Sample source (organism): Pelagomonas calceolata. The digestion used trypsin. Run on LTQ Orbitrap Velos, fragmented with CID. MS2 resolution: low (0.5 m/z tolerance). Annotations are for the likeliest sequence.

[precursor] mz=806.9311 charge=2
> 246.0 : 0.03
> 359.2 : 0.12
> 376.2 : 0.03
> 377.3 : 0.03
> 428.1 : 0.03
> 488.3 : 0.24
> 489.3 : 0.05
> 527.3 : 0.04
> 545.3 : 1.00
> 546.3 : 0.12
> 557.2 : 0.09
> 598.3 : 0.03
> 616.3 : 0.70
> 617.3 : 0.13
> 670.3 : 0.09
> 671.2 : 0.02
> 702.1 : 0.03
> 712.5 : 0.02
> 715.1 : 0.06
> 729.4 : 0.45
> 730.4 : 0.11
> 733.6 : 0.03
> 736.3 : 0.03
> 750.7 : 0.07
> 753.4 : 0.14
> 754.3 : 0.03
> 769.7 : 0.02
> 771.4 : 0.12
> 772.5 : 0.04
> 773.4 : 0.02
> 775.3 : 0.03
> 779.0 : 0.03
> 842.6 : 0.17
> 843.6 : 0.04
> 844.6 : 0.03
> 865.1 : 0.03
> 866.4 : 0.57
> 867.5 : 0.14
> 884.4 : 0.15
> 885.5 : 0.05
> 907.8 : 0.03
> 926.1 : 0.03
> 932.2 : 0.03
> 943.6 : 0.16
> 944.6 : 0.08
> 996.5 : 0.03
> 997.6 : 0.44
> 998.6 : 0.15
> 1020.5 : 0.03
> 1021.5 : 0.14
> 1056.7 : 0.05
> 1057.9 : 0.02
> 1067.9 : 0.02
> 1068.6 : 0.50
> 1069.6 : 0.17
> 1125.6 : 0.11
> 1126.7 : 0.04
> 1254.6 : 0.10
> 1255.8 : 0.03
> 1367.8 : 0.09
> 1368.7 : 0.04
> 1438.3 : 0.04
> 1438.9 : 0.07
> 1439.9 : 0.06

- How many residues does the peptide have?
  15 residues long.

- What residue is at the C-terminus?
  Residue: arginine (R).

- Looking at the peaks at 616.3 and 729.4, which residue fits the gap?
  Taking the difference yields 113.1, in agreement with leucine or isoleucine (L/I), residue mass 113.1.

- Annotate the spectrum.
  359.2 -> y3; 488.3 -> y4; 545.3 -> y5; 616.3 -> y6; 729.4 -> y7; 842.6 -> y8; 943.6 -> y9; 1056.7 -> y10; 715.1 -> y13(2+); 428.1 -> b4; 557.2 -> b5; 670.3 -> b6; 771.4 -> b7; 884.4 -> b8; 997.6 -> b9; 1068.6 -> b10; 1125.6 -> b11; 1254.6 -> b12; 1367.8 -> b13; 527.3 -> y5-H2O; 598.3 -> y6-H2O; 712.5 -> y7-NH3; 753.4 -> b7-H2O; 866.4 -> b8-H2O; 489.3 -> y4+i; 546.3 -> y5+i; 617.3 -> y6+i; 671.2 -> b6+i; 730.4 -> y7+i; 772.5 -> b7+i; 843.6 -> y8+i; 885.5 -> b8+i; 944.6 -> y9+i; 998.6 -> b9+i; 1069.6 -> b10+i; 1126.7 -> b11+i; 1368.7 -> b13+i

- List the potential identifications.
  1. [Acetyl]-AAQDELTLLAGELAR	almost certain

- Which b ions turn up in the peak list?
  b4, b5, b6, b7, b8, b9, b10, b11, b12 and b13.

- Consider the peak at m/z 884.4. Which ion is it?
  m/z 884.4, ion b8, the first 8 residues (AAQDELTL), charge 1+.

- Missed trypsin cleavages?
  Zero missed sites.

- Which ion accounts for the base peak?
  The peak at m/z 545.3 is assigned to y5, which represents the last 5 residues (GELAR), charge 1+.